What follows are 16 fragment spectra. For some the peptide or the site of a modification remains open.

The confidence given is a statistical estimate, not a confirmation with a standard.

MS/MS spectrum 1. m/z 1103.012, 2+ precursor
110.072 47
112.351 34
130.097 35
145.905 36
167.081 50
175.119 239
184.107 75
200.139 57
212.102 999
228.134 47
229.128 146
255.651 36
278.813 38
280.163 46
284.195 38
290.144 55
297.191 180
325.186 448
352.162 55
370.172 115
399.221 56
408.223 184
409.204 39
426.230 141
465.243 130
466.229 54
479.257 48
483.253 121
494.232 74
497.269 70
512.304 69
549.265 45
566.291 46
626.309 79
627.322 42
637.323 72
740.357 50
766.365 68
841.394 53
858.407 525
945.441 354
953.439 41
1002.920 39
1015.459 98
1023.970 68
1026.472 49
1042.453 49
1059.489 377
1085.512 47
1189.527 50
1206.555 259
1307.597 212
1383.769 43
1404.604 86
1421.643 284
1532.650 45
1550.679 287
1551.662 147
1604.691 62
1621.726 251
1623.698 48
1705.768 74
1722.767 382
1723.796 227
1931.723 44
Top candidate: GTPNITAENTFNSPD[Dehydrated]GLGFDR
ID confidence: 0.85
Close rivals: another sequence or form - 0.15
Modifications: dehydration on D15
Share of listed intensity explained: 77%
Bonds covered: 14 of 20
Order taken from the database: G1-T2, P3-N4, P14-L17, G18-F19
Peak labels: y1 at 175.119; y2 at 290.144; y4 at 494.232; y8 at 858.407; y9 at 945.441; y10 at 1059.489; y11 at 1206.555; y12 at 1307.597; y13 at 1421.643; y14 at 1550.679; y15 at 1621.726; y16 at 1722.767; y19(2+) at 1023.970; b4 at 370.172; b5 at 483.253; y8-NH3 at 841.394; y10-NH3 at 1042.453; y11-NH3 at 1189.527; y13-NH3 at 1404.604; y14-H2O at 1532.650; y15-NH3 at 1604.691; y16-NH3 at 1705.768; y19-NH3(2+) at 1015.459; b4-H2O at 352.162; b5-H2O at 465.243; b5-NH3 at 466.229; b6-H2O at 566.291; b7-H2O at 637.323; b8-H2O at 766.365; a3 at 228.134; internal PN-CO at 184.107; internal PN at 212.102; internal PNI at 325.186; internal TPNI at 426.230; internal PNITA at 497.269; internal PNITAE at 626.309

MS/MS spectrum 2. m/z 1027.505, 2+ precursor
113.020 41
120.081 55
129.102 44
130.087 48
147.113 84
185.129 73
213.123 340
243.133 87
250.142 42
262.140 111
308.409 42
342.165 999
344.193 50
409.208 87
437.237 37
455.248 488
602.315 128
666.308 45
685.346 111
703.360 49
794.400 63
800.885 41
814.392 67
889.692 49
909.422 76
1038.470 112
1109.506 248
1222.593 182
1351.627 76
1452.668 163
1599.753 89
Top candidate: [Formyl]-ALELFTEIAEDKEQFDK
ID confidence: 0.90
Close rivals: nothing close
Modifications: formylation on the N-terminus
Share of listed intensity explained: 94%
Bonds covered: 14 of 16
Order taken from the database: A1-L2, E13-Q14
Peak labels: y1 at 147.113; y2 at 262.140; y3 at 409.208; y5 at 666.308; y6 at 794.400; y7 at 909.422; y8 at 1038.470; y9 at 1109.506; y10 at 1222.593; y11 at 1351.627; y12 at 1452.668; y13 at 1599.753; b2 at 213.123; b3 at 342.165; b4 at 455.248; b5 at 602.315; b6 at 703.360; y1-H2O at 129.102; y1-NH3 at 130.087; b4-H2O at 437.237; b6-H2O at 685.346; b7-H2O at 814.392; a2 at 185.129; internal LE at 243.133; immonium F at 120.081

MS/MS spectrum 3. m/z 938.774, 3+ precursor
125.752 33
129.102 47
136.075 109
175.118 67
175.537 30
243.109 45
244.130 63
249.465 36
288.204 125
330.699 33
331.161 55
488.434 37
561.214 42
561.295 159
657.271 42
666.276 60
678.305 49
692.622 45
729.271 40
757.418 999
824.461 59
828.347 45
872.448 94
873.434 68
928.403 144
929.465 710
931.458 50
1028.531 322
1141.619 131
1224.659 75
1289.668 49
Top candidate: YSN[Deamidated]KGDYVGQGNNQM[Oxidation]LVGDPVSGEIR
ID confidence: 0.80
Close rivals: another sequence or form - 0.20
Peak labels: y1 at 175.118; y2 at 288.204; y5 at 561.295; y7 at 757.418; y8 at 872.448; y9 at 929.465; y10 at 1028.531; y11 at 1141.619; b6 at 666.276; b8 at 928.403; y12-CH4SO at 1224.659; b15-H2O(2+) at 828.347; internal NQ at 243.109; internal N[Deamidated]K at 244.130; internal SN[Deamidated]K at 331.161; immonium Y at 136.075

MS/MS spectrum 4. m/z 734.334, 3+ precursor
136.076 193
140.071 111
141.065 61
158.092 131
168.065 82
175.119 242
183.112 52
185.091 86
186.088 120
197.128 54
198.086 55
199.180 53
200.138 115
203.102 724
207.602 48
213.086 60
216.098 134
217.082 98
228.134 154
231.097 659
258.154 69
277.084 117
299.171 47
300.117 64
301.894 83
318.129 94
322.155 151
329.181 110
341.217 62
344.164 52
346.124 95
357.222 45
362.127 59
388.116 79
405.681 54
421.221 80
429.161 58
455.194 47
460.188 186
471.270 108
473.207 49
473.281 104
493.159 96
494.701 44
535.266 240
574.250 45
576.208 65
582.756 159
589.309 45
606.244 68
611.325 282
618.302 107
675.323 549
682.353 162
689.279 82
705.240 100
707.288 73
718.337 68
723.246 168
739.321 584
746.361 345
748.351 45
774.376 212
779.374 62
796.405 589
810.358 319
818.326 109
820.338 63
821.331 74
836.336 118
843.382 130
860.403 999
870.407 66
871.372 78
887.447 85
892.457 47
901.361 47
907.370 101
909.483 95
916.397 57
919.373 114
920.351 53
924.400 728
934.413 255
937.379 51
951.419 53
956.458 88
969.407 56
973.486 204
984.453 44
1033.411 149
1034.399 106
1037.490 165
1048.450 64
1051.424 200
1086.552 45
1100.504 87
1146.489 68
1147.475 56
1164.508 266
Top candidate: TESEEM[Oxidation]LTNLLNAGM[Dioxidation]NVMR
ID confidence: 0.55
Close rivals: TESEEM[Oxidation]LTNLLNAGMNVM[Dioxidation]R - 0.30
Peak labels (best match): y1 at 175.119; y6 at 739.321; y7 at 810.358; y7(2+) at 405.681; y8 at 924.400; y9 at 1037.490; b2 at 231.097; b3 at 318.129; b5 at 576.208; b6 at 723.246; b7 at 836.336; b8 at 937.379; b9 at 1051.424; b10 at 1164.508; y1-NH3 at 158.092; y8-NH3 at 907.370; b2-H2O at 213.086; b3-H2O at 300.117; b4-H2O at 429.161; b6-H2O at 705.240; b7-H2O at 818.326; b8-H2O at 919.373; b9-H2O at 1033.411; b9-NH3 at 1034.399; b10-CH4SO at 1100.504; b10-H2O at 1146.489; b10-NH3 at 1147.475; a2 at 203.102; internal LNA at 299.171; internal LTN at 329.181; internal NLL at 341.217; internal ESE at 346.124; internal SEEM[Oxidation] at 493.159

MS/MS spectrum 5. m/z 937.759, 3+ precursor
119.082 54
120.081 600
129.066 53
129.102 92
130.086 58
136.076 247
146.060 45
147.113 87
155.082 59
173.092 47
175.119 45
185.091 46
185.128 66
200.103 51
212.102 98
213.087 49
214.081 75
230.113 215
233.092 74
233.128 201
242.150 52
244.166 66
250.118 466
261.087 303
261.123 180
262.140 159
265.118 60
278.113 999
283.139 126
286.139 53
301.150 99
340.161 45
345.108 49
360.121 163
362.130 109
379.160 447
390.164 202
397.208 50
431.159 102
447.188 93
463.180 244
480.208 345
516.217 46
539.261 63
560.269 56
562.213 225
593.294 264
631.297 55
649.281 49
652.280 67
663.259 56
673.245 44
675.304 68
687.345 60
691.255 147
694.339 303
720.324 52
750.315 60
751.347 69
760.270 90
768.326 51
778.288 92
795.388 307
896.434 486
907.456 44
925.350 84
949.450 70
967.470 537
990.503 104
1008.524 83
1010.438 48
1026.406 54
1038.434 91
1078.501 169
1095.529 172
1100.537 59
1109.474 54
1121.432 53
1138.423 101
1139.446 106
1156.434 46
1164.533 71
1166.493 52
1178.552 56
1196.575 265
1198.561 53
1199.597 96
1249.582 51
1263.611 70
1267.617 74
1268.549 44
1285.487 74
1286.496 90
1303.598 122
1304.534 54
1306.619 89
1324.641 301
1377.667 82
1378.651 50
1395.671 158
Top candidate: NYTPYEGDESFLAGATQATTTLW[Dioxidation]DK
ID confidence: 0.90
Close rivals: nothing close
Modifications: dioxidation on W23
Share of listed intensity explained: 75%
Bonds covered: 17 of 24
Order taken from the database: N1-Y2, P4-E6, G7-S10, F11-L12
Peak labels: y1 at 147.113; y2 at 262.140; y3 at 480.208; y4 at 593.294; y5 at 694.339; y6 at 795.388; y7 at 896.434; y8 at 967.470; y9 at 1095.529; y10 at 1196.575; y11 at 1267.617; y12 at 1324.641; y13 at 1395.671; b2 at 278.113; b3 at 379.160; b6 at 768.326; b10 at 1156.434; y1-H2O at 129.102; y1-NH3 at 130.086; y3-NH3 at 463.180; y9-NH3 at 1078.501; y9-H2O(2+) at 539.261; y12-H2O at 1306.619; y13-H2O at 1377.667; y13-NH3 at 1378.651; b2-NH3 at 261.087; b3-NH3 at 362.130; b10-H2O at 1138.423; b11-H2O at 1285.487; a2 at 250.118; internal AG at 129.066; internal AT-H2O at 155.082; internal AT at 173.092; internal LA at 185.128; internal QA at 200.103; internal TQ-H2O at 212.102; internal TQ at 230.113; internal PY-CO at 233.128; internal LAG at 242.150; internal PY at 261.123; internal YT at 265.118; internal ATQ-H2O at 283.139; internal ATQ at 301.150; internal PYE at 390.164; internal LW[Dioxidation]D at 447.188; internal PYEGD at 562.213; internal PYEGDE at 691.255; immonium F at 120.081; immonium Y at 136.076; b11-H2O+i at 1286.496

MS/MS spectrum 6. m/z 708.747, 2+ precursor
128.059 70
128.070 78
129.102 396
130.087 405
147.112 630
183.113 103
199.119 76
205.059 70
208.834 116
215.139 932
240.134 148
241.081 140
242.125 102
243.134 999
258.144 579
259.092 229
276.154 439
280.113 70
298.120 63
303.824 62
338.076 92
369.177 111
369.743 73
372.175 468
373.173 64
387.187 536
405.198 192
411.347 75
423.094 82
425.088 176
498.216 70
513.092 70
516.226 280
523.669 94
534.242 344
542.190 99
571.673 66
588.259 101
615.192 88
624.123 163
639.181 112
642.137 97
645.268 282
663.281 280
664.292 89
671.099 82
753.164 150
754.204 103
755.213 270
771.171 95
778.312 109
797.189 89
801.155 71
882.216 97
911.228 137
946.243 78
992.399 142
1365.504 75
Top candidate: IEEVDDEEEEK with an iron(III) ion in place of three protons (+52.911 Da) (unlocalised)
ID confidence: 0.90
Close rivals: nothing close
Peak labels: y1 at 147.112; y2 at 276.154; y3 at 405.198; y4 at 534.242; y5 at 663.281; y6 at 778.312; y7 at 946.243; b2 at 243.134; b3 at 372.175; b5 at 639.181; b6 at 754.204; y1-H2O at 129.102; y1-NH3 at 130.087; y2-H2O at 258.144; y3-H2O at 387.187; y4-H2O at 516.226; y5-H2O at 645.268; a2 at 215.139; internal EE-H2O at 241.081; internal EE at 259.092

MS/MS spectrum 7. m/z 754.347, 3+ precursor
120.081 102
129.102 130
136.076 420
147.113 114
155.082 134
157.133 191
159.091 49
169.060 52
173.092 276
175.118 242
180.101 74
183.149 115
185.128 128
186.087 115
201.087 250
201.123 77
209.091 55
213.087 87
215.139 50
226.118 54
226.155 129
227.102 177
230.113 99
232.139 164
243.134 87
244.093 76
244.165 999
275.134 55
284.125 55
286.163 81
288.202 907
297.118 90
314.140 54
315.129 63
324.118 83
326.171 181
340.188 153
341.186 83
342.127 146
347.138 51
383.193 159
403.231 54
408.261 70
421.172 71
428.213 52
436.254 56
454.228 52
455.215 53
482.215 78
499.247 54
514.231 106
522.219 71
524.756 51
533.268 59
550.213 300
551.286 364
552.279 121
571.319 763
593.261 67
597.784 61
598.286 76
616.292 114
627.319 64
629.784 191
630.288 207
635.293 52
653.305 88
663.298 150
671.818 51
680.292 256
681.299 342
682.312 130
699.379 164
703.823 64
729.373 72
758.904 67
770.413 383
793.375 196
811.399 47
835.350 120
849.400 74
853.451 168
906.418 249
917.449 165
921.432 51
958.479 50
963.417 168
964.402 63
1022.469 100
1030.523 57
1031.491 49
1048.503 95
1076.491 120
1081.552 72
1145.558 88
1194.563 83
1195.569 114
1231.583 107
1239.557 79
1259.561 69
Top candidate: AEGQQALDQLYTQLSSM[Oxidation]DPK with a sodium ion in place of a proton (+21.982 Da); the site is not settled
ID confidence: 0.90
Close rivals: nothing close
Peak labels: y1 at 147.113; y2 at 244.165; y3(2+) at 180.101; y5 at 593.261; y6 at 680.292; y7 at 793.375; y8 at 921.432; y9 at 1022.469; b2 at 201.087; b5 at 514.231; b8 at 835.350; b9 at 963.417; b10 at 1076.491; b11 at 1239.557; y1-H2O at 129.102; y2-H2O at 226.155; y3-H2O at 341.186; y6-CH4SO at 616.292; y7-CH4SO at 729.373; y9-CH4SO at 958.479; a2 at 173.092; a3 at 230.113; a10 at 1048.503; internal EGQ-H2O at 297.118; internal EGQ at 315.129; immonium Y at 136.076

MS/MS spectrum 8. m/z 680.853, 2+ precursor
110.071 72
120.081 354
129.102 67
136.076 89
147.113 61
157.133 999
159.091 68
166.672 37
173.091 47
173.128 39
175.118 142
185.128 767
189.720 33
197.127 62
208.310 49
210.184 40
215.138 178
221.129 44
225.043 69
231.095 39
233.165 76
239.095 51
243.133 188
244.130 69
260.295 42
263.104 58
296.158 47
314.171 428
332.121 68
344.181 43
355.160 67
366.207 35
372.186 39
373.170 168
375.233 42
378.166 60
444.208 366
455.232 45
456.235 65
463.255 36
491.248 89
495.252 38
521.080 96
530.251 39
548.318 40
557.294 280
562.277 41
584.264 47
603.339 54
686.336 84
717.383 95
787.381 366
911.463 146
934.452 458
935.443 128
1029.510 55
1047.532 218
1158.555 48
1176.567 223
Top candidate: ALELFTEIAED[Dehydrated]K
ID confidence: 0.80
Close rivals: ALELFTEIAE[Dehydrated]DK - 0.05
Peak labels (best match): y1 at 147.113; y2 at 244.130; y3 at 373.170; y4 at 444.208; y5 at 557.294; y6 at 686.336; y7 at 787.381; y8 at 934.452; y9 at 1047.532; y10 at 1176.567; b2 at 185.128; b3 at 314.171; y1-H2O at 129.102; y3-H2O at 355.160; y9-H2O at 1029.510; y10-H2O at 1158.555; b3-H2O at 296.158; a2 at 157.133; internal LE-CO at 215.138; internal TE at 231.095; internal LE at 243.133; internal TEI at 344.181; internal FTE at 378.166; internal ELFT at 491.248; immonium F at 120.081

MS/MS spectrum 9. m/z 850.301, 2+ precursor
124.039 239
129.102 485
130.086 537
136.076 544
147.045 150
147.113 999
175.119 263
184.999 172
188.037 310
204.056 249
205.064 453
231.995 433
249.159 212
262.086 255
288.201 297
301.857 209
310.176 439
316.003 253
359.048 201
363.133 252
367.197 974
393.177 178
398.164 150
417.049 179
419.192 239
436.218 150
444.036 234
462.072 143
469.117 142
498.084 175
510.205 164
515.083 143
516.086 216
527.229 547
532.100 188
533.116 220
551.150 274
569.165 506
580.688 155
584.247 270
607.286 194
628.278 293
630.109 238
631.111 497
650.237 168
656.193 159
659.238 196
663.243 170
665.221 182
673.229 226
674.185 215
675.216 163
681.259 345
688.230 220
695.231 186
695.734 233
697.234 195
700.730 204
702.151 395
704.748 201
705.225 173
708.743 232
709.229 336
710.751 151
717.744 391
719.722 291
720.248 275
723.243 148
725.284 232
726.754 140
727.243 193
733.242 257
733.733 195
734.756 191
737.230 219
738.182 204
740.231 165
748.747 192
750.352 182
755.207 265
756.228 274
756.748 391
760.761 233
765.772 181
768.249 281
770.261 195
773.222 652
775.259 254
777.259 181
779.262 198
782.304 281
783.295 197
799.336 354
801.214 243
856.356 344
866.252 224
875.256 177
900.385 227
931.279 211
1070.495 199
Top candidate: GM[Oxidation]GEADAVTGNTC[Carbamidomethyl]GYK, carrying an iron(III) ion in place of three protons (+52.911 Da) at an undetermined site
ID confidence: 0.90
Close rivals: nothing close
Peak labels: y1 at 147.113; y2 at 310.176; y3 at 367.197; y4 at 527.229; y5 at 628.278; y7 at 799.336; y8 at 900.385; y10 at 1070.495; b2 at 205.064; b3 at 262.086; b4 at 444.036; b5 at 515.083; b6 at 630.109; y1-H2O at 129.102; y1-NH3 at 130.086; y4-NH3 at 510.205; y6-NH3 at 725.284; y7-NH3 at 782.304; y13-H2O(2+) at 710.751; immonium Y at 136.076

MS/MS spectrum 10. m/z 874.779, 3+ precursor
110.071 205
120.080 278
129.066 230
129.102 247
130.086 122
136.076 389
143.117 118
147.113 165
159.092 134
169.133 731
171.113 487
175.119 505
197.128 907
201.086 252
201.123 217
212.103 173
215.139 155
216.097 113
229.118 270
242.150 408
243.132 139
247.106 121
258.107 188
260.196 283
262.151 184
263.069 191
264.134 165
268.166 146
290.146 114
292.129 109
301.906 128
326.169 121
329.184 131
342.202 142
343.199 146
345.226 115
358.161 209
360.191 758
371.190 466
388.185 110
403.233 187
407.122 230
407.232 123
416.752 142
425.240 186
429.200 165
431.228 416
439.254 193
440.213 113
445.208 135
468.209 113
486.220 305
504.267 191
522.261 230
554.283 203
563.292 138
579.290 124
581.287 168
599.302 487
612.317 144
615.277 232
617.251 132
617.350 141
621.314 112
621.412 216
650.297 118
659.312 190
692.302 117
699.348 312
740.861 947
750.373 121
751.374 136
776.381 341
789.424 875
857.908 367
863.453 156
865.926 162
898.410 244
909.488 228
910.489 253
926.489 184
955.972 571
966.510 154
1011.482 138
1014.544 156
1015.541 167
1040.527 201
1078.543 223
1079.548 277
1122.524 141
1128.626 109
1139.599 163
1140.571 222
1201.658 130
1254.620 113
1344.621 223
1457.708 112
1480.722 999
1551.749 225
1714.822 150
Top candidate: LGAELDLPVYAPEDVNHPLW[Trp->Kynurenin]VDR
ID confidence: 0.85
Close rivals: another sequence or form - 0.15
Modifications: oxidation to kynurenine on W20
Share of listed intensity explained: 48%
Bonds covered: 16 of 22
Order taken from the database: L1-G2, L5-D6, P8-V9, P12-E13, P18-L19, W20-V21
Peak labels: y1 at 175.119; y2 at 290.146; y4 at 579.290; y6 at 789.424; y7 at 926.489; y8 at 1040.527; y9 at 1139.599; y10 at 1254.620; y12 at 1480.722; y12(2+) at 740.861; y13 at 1551.749; y13(2+) at 776.381; y14 at 1714.822; y14(2+) at 857.908; y16(2+) at 955.972; b2 at 171.113; b3 at 242.150; b4 at 371.190; b6 at 599.302; b6-H2O at 581.287; a2 at 143.117; a4 at 343.199; internal GAE at 258.107; internal DLP at 326.169; internal LDL at 342.202; internal ELD at 358.161; internal PVY at 360.191; internal LW[Trp->Kynurenin]V at 403.233; internal DLPV at 425.240; internal AELD at 429.200; internal PVYA at 431.228; internal LDLP at 439.254; internal PEDVNH at 692.302; immonium H at 110.071; immonium Y at 136.076; immonium W at 159.092

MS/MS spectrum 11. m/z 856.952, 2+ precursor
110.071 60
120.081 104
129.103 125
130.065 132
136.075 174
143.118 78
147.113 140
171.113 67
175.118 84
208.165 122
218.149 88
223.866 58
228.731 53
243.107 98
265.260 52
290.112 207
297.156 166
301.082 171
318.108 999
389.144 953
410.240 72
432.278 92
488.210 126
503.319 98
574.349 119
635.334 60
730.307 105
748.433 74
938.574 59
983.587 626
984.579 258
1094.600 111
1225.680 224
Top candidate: DW[Oxidation]AVNQPAQLAATLAK
ID confidence: 0.75
Close rivals: another sequence or form - 0.25
Peak labels: y1 at 147.113; y2 at 218.149; y4 at 432.278; y5 at 503.319; y6 at 574.349; y10 at 983.587; y12 at 1225.680; b2 at 318.108; b3 at 389.144; b4 at 488.210; b6 at 730.307; y1-H2O at 129.103; y11-NH3 at 1094.600; a2 at 290.112; internal AV-CO at 143.118; internal AV at 171.113; internal NQ at 243.107; internal QPA at 297.156; internal PAQL at 410.240

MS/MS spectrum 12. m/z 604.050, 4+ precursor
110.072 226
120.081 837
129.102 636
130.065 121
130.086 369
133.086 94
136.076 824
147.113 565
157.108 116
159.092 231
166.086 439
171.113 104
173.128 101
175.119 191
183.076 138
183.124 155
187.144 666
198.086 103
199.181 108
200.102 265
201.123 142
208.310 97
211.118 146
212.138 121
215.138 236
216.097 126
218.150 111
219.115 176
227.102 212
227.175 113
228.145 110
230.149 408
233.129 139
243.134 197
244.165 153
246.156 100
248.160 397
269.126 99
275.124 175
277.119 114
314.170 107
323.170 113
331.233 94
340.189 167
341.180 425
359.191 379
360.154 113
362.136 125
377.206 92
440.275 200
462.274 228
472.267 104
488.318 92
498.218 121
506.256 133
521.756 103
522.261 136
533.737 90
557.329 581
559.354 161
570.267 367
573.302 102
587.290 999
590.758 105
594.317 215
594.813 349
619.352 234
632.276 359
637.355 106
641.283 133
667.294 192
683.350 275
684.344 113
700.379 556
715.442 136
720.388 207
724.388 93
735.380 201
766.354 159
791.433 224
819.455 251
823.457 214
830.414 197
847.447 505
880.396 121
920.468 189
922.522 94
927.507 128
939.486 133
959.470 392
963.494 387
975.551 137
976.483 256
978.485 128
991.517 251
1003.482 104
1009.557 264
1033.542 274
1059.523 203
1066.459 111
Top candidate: HHQTYVNN[Deamidated]ANTVLEAYPELAK
ID confidence: 0.75
Close rivals: HHQTYVN[Deamidated]NANTVLEAYPELAK - 0.20
Peak labels (best match): y1 at 147.113; y2 at 218.150; y3 at 331.233; y5 at 557.329; y6 at 720.388; y7 at 791.433; y8 at 920.468; y9 at 1033.542; b2 at 275.124; b5 at 667.294; b6 at 766.354; b7 at 880.396; b8(2+) at 498.218; b9 at 1066.459; b9(2+) at 533.737; b10(2+) at 590.758; b11(2+) at 641.283; y1-H2O at 129.102; y1-NH3 at 130.086; y2-NH3 at 201.123; b11-H2O(2+) at 632.276; internal LEA at 314.170; immonium H at 110.072; immonium Y at 136.076

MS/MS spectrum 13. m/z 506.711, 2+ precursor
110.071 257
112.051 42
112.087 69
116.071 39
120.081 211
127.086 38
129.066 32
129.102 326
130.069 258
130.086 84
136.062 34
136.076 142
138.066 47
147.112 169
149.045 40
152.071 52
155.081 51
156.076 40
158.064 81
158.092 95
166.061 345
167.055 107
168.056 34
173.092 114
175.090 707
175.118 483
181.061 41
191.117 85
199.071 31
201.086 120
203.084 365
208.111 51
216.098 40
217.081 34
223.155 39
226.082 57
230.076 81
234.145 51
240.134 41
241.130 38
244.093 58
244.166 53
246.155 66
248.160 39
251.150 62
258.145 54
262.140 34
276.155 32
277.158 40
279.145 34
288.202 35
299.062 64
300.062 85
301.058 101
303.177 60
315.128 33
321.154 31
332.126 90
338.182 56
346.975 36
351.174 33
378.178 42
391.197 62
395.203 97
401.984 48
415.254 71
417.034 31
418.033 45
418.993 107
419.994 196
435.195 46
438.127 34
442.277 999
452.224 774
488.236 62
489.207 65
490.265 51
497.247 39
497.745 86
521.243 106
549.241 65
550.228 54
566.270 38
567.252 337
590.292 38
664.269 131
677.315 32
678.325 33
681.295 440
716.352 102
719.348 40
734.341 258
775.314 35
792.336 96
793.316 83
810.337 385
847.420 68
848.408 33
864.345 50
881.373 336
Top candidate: MAENN[Deamidated]GGYR
ID confidence: 0.99
Close rivals: nothing close
Modifications: deamidation on N5
Share of listed intensity explained: 45%
Bonds covered: 8 of 8
Order taken from the database: none
Peak labels: y1 at 175.118; y2 at 338.182; y3 at 395.203; y4 at 452.224; y5 at 567.252; y6 at 681.295; y7 at 810.337; y8 at 881.373; b2 at 203.084; b3 at 332.126; y1-NH3 at 158.092; y2-NH3 at 321.154; y3-NH3 at 378.178; y4-NH3 at 435.195; y5-NH3 at 550.228; y6-NH3 at 664.269; y7-NH3 at 793.316; y8-NH3 at 864.345; a2 at 175.090; internal AE-CO at 173.092; internal AE at 201.086; internal EN-CO at 216.098; internal EN-H2O at 226.082; internal NN[Deamidated] at 230.076; internal EN at 244.093; internal AEN at 315.128; immonium R-NH3 at 112.087; immonium Y at 136.076

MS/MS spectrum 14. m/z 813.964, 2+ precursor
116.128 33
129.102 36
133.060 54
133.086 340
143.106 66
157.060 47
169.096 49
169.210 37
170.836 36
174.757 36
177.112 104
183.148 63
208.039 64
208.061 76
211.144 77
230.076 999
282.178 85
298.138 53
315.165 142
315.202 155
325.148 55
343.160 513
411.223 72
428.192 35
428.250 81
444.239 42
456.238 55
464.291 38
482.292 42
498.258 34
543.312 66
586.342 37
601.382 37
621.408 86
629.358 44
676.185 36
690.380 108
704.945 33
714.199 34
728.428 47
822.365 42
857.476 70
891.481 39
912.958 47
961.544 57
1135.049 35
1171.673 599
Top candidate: NN[Deamidated]LLPLASIFVEPAK
ID confidence: 0.65
Close rivals: N[Deamidated]NLLPLASIFVEPAK - 0.35
Peak labels (best match): y3 at 315.202; y4 at 444.239; y5 at 543.312; y6 at 690.380; y9 at 961.544; y11 at 1171.673; y11(2+) at 586.342; b2 at 230.076; b3 at 343.160; b4 at 456.238; y1-H2O at 129.102; b3-H2O at 325.148; a3 at 315.165; a4 at 428.250; internal PA at 169.096; internal LP-CO at 183.148; internal LP at 211.144; internal PLA at 282.178; internal EPA at 298.138; internal PLASI at 482.292

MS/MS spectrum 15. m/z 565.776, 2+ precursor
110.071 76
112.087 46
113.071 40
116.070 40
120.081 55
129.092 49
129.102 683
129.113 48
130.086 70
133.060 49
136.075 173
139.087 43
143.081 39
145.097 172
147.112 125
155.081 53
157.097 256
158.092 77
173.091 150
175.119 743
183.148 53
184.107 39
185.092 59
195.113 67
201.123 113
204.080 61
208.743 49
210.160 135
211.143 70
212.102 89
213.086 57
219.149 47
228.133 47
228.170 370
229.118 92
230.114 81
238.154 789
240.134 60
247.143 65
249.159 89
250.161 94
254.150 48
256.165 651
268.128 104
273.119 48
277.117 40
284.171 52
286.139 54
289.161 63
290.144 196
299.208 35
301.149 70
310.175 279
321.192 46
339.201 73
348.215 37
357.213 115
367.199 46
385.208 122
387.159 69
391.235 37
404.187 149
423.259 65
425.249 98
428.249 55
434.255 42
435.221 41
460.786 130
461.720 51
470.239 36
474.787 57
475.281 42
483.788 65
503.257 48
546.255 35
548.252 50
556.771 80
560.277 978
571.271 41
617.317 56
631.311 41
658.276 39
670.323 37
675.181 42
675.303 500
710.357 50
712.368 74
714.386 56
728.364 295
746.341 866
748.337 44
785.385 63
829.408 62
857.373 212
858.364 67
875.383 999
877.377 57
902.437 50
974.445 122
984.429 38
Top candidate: [Formyl]-KVEADGVNDR
ID confidence: 0.55
Close rivals: K[Formyl]VEADGVNDR - 0.35
Peak labels (best match): y1 at 175.119; y2 at 290.144; y3 at 404.187; y4 at 503.257; y5 at 560.277; y6 at 675.303; y7 at 746.341; y8 at 875.383; y9 at 974.445; b1 at 157.097; b2 at 256.165; b3 at 385.208; b5 at 571.271; b5(2+) at 286.139; y1-NH3 at 158.092; y2-NH3 at 273.119; y3-NH3 at 387.159; y6-NH3 at 658.276; y8-H2O at 857.373; y8-NH3 at 858.364; b2-H2O at 238.154; b3-H2O at 367.199; a1 at 129.102; a2 at 228.170; a3 at 357.213; precursor-H2O(2+) at 556.771; internal VE-CO at 201.123; internal VE at 229.118; immonium R-NH3 at 112.087; immonium R at 129.113

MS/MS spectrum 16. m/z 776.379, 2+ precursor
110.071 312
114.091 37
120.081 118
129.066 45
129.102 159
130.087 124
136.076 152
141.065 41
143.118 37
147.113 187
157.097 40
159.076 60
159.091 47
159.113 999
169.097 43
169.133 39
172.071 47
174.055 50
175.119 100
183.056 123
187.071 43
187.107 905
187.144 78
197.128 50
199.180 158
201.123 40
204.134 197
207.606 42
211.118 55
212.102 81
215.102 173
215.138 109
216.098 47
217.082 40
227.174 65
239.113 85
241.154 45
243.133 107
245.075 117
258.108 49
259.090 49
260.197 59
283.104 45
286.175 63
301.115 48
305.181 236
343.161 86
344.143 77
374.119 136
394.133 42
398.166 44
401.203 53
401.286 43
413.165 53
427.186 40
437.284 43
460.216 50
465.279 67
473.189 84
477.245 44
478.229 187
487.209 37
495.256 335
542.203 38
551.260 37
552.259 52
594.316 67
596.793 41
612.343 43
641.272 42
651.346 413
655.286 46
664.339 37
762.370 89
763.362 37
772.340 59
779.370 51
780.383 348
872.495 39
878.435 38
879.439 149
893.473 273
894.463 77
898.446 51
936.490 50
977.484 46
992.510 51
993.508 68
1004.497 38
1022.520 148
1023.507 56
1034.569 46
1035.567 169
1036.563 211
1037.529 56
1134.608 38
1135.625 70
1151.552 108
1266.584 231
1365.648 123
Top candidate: SVVDEELEGVW[Trp->Kynurenin]TGK
ID confidence: 0.90
Close rivals: nothing close
Modifications: oxidation to kynurenine on W11
Share of listed intensity explained: 61%
Bonds covered: 12 of 13
Order taken from the database: S1-V2
Peak labels: y1 at 147.113; y2 at 204.134; y3 at 305.181; y4 at 495.256; y5 at 594.316; y6 at 651.346; y7 at 780.383; y8 at 893.473; y9 at 1022.520; y10 at 1151.552; y11 at 1266.584; y12 at 1365.648; b2 at 187.107; b3 at 286.175; b4 at 401.203; y1-H2O at 129.102; y1-NH3 at 130.087; y4-H2O at 477.245; y4-NH3 at 478.229; y7-H2O at 762.370; y7-NH3 at 763.362; y9-H2O at 1004.497; b2-H2O at 169.097; b6-H2O at 641.272; a2 at 159.113; internal TG-H2O at 141.065; internal GV at 157.097; internal TG at 159.076; internal EG at 187.071; internal VD at 215.102; internal EL-CO at 215.138; internal DE-CO at 217.082; internal EL at 243.133; internal DE at 245.075; internal EE at 259.090; internal VDE at 344.143; internal DEE at 374.119; internal VDEE at 473.189; immonium W at 159.091

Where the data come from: Proteolysis: trypsin. Fragmentation: HCD; instrument: Q Exactive.